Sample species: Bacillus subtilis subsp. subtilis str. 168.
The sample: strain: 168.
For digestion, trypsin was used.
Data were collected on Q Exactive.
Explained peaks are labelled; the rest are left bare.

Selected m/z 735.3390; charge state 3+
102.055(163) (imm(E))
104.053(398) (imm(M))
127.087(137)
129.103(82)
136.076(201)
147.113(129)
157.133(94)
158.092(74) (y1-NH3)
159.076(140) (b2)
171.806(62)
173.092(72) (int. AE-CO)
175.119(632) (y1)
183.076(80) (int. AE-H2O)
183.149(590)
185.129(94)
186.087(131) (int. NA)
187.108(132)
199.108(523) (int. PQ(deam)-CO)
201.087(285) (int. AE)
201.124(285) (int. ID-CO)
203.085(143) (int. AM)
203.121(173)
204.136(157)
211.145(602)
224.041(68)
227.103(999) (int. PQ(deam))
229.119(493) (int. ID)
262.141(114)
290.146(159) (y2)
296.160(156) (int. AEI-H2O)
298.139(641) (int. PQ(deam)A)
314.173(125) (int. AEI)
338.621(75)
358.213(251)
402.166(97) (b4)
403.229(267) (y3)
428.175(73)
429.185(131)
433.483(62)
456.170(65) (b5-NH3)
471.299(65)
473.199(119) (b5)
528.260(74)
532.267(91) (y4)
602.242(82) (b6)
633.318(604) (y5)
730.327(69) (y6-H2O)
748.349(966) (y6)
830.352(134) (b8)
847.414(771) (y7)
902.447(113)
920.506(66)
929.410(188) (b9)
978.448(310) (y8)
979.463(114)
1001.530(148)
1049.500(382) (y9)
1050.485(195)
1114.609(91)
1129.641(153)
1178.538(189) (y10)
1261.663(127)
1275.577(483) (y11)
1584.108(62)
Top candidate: ASENAEIDVPQ(deam)AMVDTELDR - 0.40